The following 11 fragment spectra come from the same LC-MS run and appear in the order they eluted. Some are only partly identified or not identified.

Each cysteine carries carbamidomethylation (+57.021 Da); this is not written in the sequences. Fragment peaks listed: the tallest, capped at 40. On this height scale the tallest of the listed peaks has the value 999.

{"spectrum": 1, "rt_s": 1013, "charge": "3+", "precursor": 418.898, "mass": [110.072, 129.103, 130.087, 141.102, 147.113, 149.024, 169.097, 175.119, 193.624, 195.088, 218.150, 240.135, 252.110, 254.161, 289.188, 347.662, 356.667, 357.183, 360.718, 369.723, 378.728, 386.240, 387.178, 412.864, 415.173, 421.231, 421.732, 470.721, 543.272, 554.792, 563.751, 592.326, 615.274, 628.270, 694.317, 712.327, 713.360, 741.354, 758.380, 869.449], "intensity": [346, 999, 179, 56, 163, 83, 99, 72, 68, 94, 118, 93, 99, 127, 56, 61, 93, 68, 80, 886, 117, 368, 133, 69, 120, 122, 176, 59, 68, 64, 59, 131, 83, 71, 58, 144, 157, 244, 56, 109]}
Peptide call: KEKAQEEPPAK
Confidence: 45%
Also possible: LSLSHSMIPAAK (confidence 10%); other (confidence 45%)
Measured neutral mass: 1253.672 Da
Peaks accounted for (top candidate): y1-H2O at 129.103 | b3 at 386.240 | y1-NH3 at 130.087 | y1 at 147.113 | y2 at 218.150 | b2-H2O at 240.135 | b3^2 at 193.624 | b10^2 at 554.792
Probable co-eluting peptide: HGGYKPSDEHK/3 at m/z 418.87, with b2 at 195.088 | b3 at 252.110 | b4 at 415.173 | b5 at 543.272 | y5 at 615.274 | y6 at 712.327

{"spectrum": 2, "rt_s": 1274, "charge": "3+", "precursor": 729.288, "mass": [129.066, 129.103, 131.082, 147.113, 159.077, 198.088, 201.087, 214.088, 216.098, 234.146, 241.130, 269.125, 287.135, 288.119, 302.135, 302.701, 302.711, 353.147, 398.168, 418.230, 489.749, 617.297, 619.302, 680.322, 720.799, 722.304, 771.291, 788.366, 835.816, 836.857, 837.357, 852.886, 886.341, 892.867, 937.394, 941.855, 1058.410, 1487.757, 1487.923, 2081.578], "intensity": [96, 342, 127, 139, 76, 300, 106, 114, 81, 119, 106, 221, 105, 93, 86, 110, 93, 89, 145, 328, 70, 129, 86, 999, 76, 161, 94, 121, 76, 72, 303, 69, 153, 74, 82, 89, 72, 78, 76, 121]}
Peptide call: AGSAETES[+79.9663]ATKAS[+79.9663]TDNSPSSK
Confidence: 20%
Also possible: AGSAETESAT[+79.9663]KAS[+79.9663]TDNSPSSK (confidence 10%); AGSAETESATKAS[+79.9663]T[+79.9663]DNSPSSK (confidence 10%); AGSAETESATKAS[+79.9663]TDNS[+79.9663]PSSK (confidence 10%); other (confidence 50%)
Measured neutral mass: 2184.842 Da
Peaks accounted for (top candidate): y1-H2O at 129.103 | y4 at 418.230 | b3-H2O at 198.088 | b4-H2O at 269.125 | b5-H2O at 398.168 | y1 at 147.113 | y2 at 234.146 | b4 at 287.135 | b2 at 129.066 | int. SAE at 288.119 | y17-NH3^2 at 941.855 | y6 at 619.302 | int. AET at 302.135 | b3 at 216.098 | y16-H3PO4^2 at 836.857

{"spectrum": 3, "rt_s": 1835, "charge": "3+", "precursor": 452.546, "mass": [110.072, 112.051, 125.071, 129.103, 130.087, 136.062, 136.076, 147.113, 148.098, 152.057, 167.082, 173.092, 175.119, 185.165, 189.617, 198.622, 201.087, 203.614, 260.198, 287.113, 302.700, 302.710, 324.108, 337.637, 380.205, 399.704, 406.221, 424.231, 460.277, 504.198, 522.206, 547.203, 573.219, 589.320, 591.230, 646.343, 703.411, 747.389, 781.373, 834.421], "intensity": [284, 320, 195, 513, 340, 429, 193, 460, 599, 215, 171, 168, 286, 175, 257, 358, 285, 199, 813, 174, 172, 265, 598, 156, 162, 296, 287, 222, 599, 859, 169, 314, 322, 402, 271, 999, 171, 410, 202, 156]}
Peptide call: RS[+79.9663]PTSTGEAELK
Confidence: 99%
Formula: C52H91N16O24P | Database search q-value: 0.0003 | Measured neutral mass: 1354.616 Da | Order taken from the database: R1-S2, P3-T4, A9-E10
Peaks accounted for: y6 at 646.343 | b4-H2O at 504.198 | y2 at 260.198 | y4 at 460.277 | b2 at 324.108 | y1-H2O at 129.103 | y1 at 147.113 | y7 at 747.389 | y5 at 589.320 | y1-NH3 at 130.087 | int. EA at 201.087 | b5-H2O at 591.230 | b4-H3PO4 at 424.231 | b4 at 522.206 | int. EA-CO at 173.092 | y8 at 834.421

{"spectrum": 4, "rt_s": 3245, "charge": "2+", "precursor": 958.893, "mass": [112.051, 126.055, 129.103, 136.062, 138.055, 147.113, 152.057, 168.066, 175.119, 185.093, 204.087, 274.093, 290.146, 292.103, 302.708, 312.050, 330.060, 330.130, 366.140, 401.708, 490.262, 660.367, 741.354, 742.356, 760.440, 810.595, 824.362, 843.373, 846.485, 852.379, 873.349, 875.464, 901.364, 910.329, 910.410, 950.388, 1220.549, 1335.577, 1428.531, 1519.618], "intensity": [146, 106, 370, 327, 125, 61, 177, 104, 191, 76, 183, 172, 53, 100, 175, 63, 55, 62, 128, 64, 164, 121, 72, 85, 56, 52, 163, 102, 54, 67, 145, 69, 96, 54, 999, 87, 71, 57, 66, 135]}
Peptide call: TAKDS[+79.9663]DDDDDVAVTVDR
Confidence: 55%
Also possible: T[+79.9663]AKDSDDDDDVAVTVDR (confidence 30%)
Measured neutral mass: 1915.771 Da
Peaks accounted for (top candidate): y1 at 175.119 | y4 at 490.262 | y6 at 660.367 | precursor-NH3^2 at 950.388 | y2 at 290.146

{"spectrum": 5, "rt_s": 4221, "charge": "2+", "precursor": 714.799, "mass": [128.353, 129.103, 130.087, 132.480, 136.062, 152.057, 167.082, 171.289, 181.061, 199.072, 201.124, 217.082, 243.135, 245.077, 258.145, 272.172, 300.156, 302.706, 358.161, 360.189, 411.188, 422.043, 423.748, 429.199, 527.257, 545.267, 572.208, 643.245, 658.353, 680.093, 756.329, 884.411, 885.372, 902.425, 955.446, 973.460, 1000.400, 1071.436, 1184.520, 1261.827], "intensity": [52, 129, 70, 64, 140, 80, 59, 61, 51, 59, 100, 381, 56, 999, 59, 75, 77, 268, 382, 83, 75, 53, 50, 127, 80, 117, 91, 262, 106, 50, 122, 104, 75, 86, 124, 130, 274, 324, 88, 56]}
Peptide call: DELADEIANS[+79.9663]SGK
Confidence: 50%
Also possible: DELADEIANSS[+79.9663]GK (confidence 45%)
Measured neutral mass: 1427.583 Da
Peaks accounted for (top candidate): b2 at 245.077 | b3 at 358.161 | a2 at 217.082 | y10 at 1071.436 | y9 at 1000.400 | y6 at 643.245 | y10-H3PO4 at 973.460 | y1-H2O at 129.103 | b4 at 429.199 | y7 at 756.329 | y6-H3PO4 at 545.267 | y7-H3PO4 at 658.353 | y5 at 572.208 | y11 at 1184.520 | y9-H3PO4 at 902.425 | y4-H3PO4 at 360.189 | int. LAD at 300.156 | y8 at 885.372 | b4-H2O at 411.188 | y1-NH3 at 130.087 | int. EL at 243.135

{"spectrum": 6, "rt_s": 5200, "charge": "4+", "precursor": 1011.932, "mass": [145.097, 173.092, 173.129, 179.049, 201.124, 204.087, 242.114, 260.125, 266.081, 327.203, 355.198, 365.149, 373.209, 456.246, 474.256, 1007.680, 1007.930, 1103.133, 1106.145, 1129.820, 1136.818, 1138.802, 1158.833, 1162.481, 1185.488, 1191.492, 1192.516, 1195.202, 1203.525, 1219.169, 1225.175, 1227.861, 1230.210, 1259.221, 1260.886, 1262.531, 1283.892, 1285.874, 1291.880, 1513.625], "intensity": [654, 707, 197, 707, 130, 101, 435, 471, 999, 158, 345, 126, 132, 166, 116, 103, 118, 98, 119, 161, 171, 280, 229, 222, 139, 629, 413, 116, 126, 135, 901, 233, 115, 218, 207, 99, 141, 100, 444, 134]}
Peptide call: TASLTSAS[+79.9663]SVDGSRPQACTHSESSEGLGQVNHTMEVSC
Confidence: 10%
Also possible: TASLTSASS[+79.9663]VDGSRPQACTHSESSEGLGQVNHTMEVSC (confidence 10%); TASLTSASSVDGSRPQACTHSESSEGLGQVNHT[+79.9663]MEVSC (confidence 10%); TASLTSASSVDGSRPQACTHS[+79.9663]ESSEGLGQVNHTMEVSC (confidence 5%); other (confidence 65%)
Measured neutral mass: 4043.699 Da
Peaks accounted for (top candidate): y2 at 266.081 | y1 at 179.049 | b2 at 173.092 | a2 at 145.097 | b3 at 260.125 | b3-H2O at 242.114 | b4-H2O at 355.198 | int. SL-CO at 173.129 | b5-H2O at 456.246 | b4 at 373.209 | int. SL at 201.124 | y3 at 365.149 | precursor-NH3^4 isotope at 1007.930 | b5 at 474.256 | precursor-NH3^4 at 1007.680 | y35^3 at 1262.531

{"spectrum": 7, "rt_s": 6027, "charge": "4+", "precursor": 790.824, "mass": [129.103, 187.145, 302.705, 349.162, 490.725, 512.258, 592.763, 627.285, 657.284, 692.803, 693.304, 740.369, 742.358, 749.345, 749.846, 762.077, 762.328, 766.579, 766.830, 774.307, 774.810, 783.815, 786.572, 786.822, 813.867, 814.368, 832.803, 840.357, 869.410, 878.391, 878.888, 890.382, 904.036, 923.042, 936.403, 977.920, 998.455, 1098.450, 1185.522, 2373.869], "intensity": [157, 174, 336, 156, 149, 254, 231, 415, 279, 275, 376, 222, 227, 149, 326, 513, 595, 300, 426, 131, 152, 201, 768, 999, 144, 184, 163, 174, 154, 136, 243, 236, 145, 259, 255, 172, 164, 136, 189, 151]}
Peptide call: EAGHGPGKDEMT[+79.9663]DEELAEGEEEIDHAER
Confidence: 90%
Formula: C124H191N36O57PS | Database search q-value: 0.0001 | Measured neutral mass: 3159.267 Da | Order taken from the database: E1-D13, G19-E20, H25-R28
Peaks accounted for: precursor-NH3^4 isotope at 786.822 | precursor-NH3^4 at 786.572 | y5 at 627.285 | y12^2 isotope at 693.304 | y11^2 at 657.284 | y12^2 at 692.803 | y4 at 512.258 | y15^2 isotope at 878.888 | y10^2 at 592.763 | y6 at 740.369 | y14^2 isotope at 814.368 | y8 at 998.455 | int. GHGP at 349.162 | y7 at 869.410 | y13^2 at 749.345 | y8-H2O^2 at 490.725 | y14^2 at 813.867 | y15^2 at 878.391

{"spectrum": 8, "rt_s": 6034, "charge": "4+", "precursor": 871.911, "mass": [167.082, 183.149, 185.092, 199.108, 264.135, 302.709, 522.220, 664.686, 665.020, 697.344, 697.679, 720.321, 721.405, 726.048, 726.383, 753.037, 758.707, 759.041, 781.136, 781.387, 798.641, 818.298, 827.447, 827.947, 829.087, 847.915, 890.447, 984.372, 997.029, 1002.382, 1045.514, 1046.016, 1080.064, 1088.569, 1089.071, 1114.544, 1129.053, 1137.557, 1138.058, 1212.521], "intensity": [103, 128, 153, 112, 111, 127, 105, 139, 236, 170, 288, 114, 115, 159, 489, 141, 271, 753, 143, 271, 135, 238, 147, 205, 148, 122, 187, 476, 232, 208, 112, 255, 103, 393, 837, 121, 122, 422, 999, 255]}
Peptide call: TPS[+79.9663]PPEEPSPLPSPTAS[+79.9663]PNHTLAPASPAPARPR
Confidence: 30%
Also possible: TPS[+79.9663]PPEEPSPLPS[+79.9663]PTASPNHTLAPASPAPARPR (confidence 20%); other (confidence 50%)
Measured neutral mass: 3483.615 Da
Peaks accounted for (top candidate): b9-H2O at 984.372 | b11 at 1212.521 | b7 at 818.298 | b9 at 1002.382 | b11-H3PO4 at 1114.544 | y14^2 at 721.405 | b7-H3PO4 at 720.321 | b2 at 199.108

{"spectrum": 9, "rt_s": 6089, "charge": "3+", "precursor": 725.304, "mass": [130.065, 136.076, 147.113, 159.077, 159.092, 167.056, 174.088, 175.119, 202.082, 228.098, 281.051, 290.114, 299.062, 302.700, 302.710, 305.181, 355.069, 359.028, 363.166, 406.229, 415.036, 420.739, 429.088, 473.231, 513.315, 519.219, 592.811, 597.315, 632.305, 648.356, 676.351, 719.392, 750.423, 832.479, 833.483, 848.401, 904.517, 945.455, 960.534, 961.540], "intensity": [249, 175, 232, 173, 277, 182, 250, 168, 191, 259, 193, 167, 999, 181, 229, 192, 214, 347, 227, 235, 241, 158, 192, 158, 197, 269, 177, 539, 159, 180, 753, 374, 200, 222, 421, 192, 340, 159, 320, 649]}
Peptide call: NSTGGTSVGWDS[+79.9663]PPAS[+79.9663]PLQR
Confidence: 65%
Also possible: NSTGGTS[+79.9663]VGWDSPPAS[+79.9663]PLQR (confidence 15%); NST[+79.9663]GGTSVGWDSPPAS[+79.9663]PLQR (confidence 5%); other (confidence 15%)
Measured neutral mass: 2172.890 Da
Peaks accounted for (top candidate): W immonium at 159.092 | a2 at 174.088 | y7-H3PO4 at 750.423 | y4 at 513.315 | y7 at 848.401 | b2 at 202.082 | y1 at 175.119 | y8 at 945.455 | y8^2 at 473.231

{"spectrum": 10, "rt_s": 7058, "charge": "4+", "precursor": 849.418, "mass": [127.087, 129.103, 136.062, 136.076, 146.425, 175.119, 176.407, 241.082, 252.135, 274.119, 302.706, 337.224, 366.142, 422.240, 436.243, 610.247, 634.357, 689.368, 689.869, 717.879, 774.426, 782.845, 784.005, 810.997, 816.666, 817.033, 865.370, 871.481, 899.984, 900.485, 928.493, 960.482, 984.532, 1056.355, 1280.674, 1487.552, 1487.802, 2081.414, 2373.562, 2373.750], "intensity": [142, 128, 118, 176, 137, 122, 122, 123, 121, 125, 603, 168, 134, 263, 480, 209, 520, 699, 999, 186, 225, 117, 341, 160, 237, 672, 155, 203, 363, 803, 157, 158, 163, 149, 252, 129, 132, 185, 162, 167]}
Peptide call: VVS[+79.9663]PPATPDNPADSPAPGPLGPPGPTGPPGPPGPPR
Confidence: 80%
Also possible: VVSPPAT[+79.9663]PDNPADSPAPGPLGPPGPTGPPGPPGPPR (confidence 5%)
Measured neutral mass: 3393.643 Da
Peaks accounted for (top candidate): y15^2 isotope at 689.869 | y15^2 at 689.368 | b7-H3PO4 at 634.357 | y9^2 at 436.243 | y20^2 at 899.984 | int. PGPLG at 422.240 | y14 at 1280.674 | y8 at 774.426 | int. PDNPAD at 610.247 | y9 at 871.481 | y16^2 at 717.879 | b10-H3PO4 at 960.482 | y10 at 928.493 | b3 at 366.142 | y1 at 175.119 | int. PGP at 252.135

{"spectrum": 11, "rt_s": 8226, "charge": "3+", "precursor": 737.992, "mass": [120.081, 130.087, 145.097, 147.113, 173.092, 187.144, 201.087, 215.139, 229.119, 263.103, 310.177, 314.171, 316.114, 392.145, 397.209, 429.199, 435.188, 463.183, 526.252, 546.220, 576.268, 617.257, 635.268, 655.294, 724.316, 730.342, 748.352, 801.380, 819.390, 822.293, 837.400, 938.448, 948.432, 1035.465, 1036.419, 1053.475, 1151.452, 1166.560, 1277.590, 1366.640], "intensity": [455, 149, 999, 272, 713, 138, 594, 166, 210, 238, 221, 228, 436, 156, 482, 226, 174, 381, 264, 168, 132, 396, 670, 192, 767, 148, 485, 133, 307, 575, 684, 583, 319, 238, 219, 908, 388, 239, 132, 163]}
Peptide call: TAFDEAIAELDTLS[+79.9663]EESYK
Confidence: 99%
Formula: C93H143N20O40P | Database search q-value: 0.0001 | Measured neutral mass: 2210.954 Da | Order taken from the database: T1-A2, F3-D4, E5-A6
Peaks accounted for: a2 at 145.097 | y9-H3PO4 at 1053.475 | y6-H3PO4 at 724.316 | b2 at 173.092 | y7-H3PO4 at 837.400 | b6 at 635.268 | int. EA at 201.087 | y8-H3PO4 at 938.448 | y6 at 822.293 | b7 at 748.352 | y3 at 397.209 | F immonium at 120.081 | int. DEA at 316.114 | b6-H2O at 617.257 | y9 at 1151.452 | int. AFDE at 463.183 | b9 at 948.432 | b8 at 819.390 | y1 at 147.113 | y4 at 526.252 | y10-H3PO4 at 1166.560 | int. FD at 263.103 | int. EAI at 314.171 | int. DEAI at 429.199 | y2 at 310.177 | y8 at 1036.419 | int. LD at 229.119 | y5 at 655.294 | b4 at 435.188 | b5-H2O at 546.220 | int. TL at 215.139 | y12-H3PO4 at 1366.640 | int. FDE at 392.145 | y1-NH3 at 130.087 | b7-H2O at 730.342 | int. TL-CO at 187.144 | b8-H2O at 801.380 | b12 at 1277.590

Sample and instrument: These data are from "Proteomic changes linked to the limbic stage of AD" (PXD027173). Source species: Homo sapiens. Proteins were cut into peptides with trypsin. How were the spectra acquired? On Q Exactive HF, using HCD.